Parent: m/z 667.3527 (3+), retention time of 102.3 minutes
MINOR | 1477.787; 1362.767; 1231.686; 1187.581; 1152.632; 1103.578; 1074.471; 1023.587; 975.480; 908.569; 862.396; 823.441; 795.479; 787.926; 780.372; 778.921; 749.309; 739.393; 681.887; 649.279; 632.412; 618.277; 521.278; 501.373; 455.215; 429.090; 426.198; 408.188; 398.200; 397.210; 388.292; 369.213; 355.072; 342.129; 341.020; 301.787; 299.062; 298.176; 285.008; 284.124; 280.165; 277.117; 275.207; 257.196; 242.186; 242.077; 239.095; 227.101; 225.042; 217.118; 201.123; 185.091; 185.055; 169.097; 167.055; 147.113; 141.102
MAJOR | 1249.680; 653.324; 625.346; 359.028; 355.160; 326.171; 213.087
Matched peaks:
| m/z | ion |
|---|---|
| 147.113 | y1 |
| 275.207 | y2 |
| 388.292 | y3 |
| 501.373 | y4 |
| 632.412 | y5 |
| 795.479 | y6 |
| 908.569 | y7 |
| 1023.587 | y8 |
| 1152.632 | y9 |
| 1249.680 | y10 |
| 625.346 | y10++ |
| 1362.767 | y11 |
| 681.887 | y11++ |
| 1477.787 | y12 |
| 739.393 | y12++ |
| 787.926 | y13++ |
| 823.441 | y14++ |
| 185.055 | b2 |
| 242.077 | b3 |
| 355.160 | b4 |
| 426.198 | b5 |
| 257.196 | y2-H2O |
| 778.921 | y13-H2O++ |
| 408.188 | b5-H2O |
| 1074.471 | b11-H2O |
| 398.200 | a5 |
| 141.102 | int. AP-CO |
| 169.097 | int. AP |
| 185.091 | int. PD-CO |
| 213.087 | int. PD |
| 227.101 | int. PE |
| 242.186 | int. IK |
| 284.124 | int. APD |
| 326.171 | int. PDL |
| 342.129 | int. PED |
| 397.210 | int. LAPD |
| 455.215 | int. DLPE |
| 521.278 | int. LYML |
| 618.277 | int. PEDLY |
Top hit: SN(-17.03)GLAPDLPEDLYMLIKK 75%

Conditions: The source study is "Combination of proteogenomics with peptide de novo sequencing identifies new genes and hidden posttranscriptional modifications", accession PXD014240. The biological source of the sample is Sordaria macrospora. Conditions of this sample: strain: R19027 (wild type); genotype: wild type; genome: PRJNA391581; material: mycelium; time: 7 days; medium: BMM liquid medium; method: trypsin digestion, pH 8. Proteolysis was carried out with trypsin.